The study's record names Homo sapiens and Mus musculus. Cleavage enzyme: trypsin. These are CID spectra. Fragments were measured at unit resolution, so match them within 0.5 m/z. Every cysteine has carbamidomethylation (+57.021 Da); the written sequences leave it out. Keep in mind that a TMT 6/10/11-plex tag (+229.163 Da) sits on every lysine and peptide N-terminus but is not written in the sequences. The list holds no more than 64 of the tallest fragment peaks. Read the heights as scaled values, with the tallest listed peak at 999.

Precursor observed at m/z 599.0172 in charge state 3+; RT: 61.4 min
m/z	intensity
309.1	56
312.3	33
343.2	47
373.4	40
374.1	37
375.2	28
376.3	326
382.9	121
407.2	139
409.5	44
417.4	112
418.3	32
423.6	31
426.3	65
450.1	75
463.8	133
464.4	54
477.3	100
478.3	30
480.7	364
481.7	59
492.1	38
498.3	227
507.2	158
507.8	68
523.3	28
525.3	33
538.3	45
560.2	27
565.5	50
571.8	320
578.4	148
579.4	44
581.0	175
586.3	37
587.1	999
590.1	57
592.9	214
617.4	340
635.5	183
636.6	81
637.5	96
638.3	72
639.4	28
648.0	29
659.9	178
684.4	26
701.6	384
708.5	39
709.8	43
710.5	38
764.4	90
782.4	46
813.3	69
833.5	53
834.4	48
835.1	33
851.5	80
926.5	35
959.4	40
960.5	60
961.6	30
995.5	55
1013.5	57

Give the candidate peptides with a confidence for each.
1. AGVVQEISFGTTK (0.99)

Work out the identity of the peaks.
b12-H2O²⁺ = 701.6, y4-H2O = 617.4, y1 = 376.3, b9-H2O²⁺ = 571.8, b8-H2O²⁺ = 498.3, y4 = 635.5, b11²⁺ = 659.9, b9²⁺ = 581.0, b8²⁺ = 507.2, y3 = 578.4, b6²⁺ = 407.2, b7²⁺ = 463.8, y2 = 477.3, y5-H2O = 764.4, y4+i = 636.6, y6-H2O = 851.5, b6 = 813.3, b8 = 1013.5, y5 = 782.4, b4-H2O = 538.3, y3+i = 579.4, b7 = 926.5, y2+i = 478.3, b5 = 684.4

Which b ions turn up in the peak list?
b5, b6, b7, b8, b9 and b11.

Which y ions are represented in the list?
y1, y2, y3, y4 and y5.

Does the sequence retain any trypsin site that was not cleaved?
Count: 0.

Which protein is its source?
T-complex protein 1 subunit epsilon (Cct5, P80316, Mus musculus), residues 356 to 368.